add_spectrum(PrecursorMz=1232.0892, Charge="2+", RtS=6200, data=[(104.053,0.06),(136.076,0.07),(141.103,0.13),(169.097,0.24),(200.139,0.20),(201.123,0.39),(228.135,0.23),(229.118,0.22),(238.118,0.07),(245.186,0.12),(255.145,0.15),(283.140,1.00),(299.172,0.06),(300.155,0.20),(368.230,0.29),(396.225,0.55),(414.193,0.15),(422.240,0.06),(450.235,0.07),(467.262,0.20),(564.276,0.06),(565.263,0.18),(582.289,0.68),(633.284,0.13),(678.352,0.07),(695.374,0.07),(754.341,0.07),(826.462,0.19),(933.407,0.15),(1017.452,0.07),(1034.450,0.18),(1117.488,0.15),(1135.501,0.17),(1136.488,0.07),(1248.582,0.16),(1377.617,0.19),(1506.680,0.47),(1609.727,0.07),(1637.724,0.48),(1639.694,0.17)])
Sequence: DIEQFYHTTIEEMPANIADLI [0.99]
Elemental formula: C110H167N25O37S | Monoisotopic mass: 2462.1675 Da | Precursor mass error: -1.5 ppm | Cleavages seen: 10 of 20 | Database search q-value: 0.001
Peak labels: 104.05 imm M, 136.08 imm Y, 201.12 a2, 229.12 b2, 245.19 y2, 283.14 internal PAN, 299.17 internal ANI, 300.16 internal IAD, 396.23 internal PANI, 467.26 internal PANIA, 582.29 internal PANIAD, 633.28 b5, 826.46 y8, 933.41 b7, 1034.45 b8, 1117.49 b9-H2O, 1135.50 b9, 1248.58 b10, 1377.62 b11, 1506.68 b12, 1637.72 b13

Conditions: The sample originates from Drosophila melanogaster. The digest was prepared with trypsin. Recorded with HCD fragmentation (instrument: Q Exactive).